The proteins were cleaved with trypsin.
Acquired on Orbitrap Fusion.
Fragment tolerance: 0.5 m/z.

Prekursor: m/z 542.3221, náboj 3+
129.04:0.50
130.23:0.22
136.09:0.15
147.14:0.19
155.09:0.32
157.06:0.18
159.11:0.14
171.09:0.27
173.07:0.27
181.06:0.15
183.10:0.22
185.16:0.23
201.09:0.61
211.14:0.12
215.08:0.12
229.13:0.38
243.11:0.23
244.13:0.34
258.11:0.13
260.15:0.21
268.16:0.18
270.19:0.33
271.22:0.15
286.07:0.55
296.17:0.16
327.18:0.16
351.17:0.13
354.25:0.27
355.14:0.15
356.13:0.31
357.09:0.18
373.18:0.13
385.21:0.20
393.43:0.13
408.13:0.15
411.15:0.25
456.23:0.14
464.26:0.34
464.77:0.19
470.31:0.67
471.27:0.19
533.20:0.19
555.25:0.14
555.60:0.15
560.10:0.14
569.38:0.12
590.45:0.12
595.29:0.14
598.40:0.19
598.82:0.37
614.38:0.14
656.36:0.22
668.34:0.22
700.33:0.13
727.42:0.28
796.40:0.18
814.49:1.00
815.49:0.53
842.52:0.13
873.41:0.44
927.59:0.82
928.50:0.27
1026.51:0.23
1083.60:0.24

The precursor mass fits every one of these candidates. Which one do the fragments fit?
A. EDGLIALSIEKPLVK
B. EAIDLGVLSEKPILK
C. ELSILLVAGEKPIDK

Choose B, EAIDLGVLSEKPILK.

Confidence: 99%
Explained peaks:
- y7, 814.49
- y8, 927.59
- y4, 470.31
- b2, 201.09
- a3, 286.07
- y7 isotope, 815.49
- y1-H2O, 129.04
- y11 2+, 598.82
- y8 2+, 464.26
- y6, 727.42
- y8 isotope, 928.50
- a2, 173.07
- b4-H2O, 411.15
- y10, 1083.60
- y9, 1026.51
- y2-NH3, 243.11
- b2-H2O, 183.10
- y12 2+, 656.36
- y2, 260.15
- y5, 598.40
- y4 isotope, 471.27
- y1, 147.14
- b3-H2O, 296.17
- y3, 373.18
- b11-H2O 2+, 569.38